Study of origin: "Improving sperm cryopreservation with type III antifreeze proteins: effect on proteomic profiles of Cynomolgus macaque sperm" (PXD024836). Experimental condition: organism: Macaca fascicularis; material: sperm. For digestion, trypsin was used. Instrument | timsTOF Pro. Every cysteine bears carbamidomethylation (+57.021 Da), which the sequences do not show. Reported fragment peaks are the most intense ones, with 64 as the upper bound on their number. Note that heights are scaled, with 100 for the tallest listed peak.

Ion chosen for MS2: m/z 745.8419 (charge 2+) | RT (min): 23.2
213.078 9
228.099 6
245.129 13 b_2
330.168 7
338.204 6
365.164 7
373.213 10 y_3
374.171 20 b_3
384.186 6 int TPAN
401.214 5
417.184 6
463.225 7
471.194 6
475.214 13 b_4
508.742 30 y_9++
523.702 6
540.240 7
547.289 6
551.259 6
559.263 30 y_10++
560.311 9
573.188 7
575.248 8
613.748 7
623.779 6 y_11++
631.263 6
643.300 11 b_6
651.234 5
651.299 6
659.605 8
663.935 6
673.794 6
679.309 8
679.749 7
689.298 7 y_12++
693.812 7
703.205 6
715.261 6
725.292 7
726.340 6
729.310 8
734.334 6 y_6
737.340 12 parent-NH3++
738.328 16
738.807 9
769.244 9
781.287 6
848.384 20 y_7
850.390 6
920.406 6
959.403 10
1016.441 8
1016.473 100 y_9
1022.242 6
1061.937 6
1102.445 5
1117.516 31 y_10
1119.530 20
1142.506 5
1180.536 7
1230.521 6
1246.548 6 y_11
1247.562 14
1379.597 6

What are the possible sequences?
LMETPANEMTPTR (prob. 99%)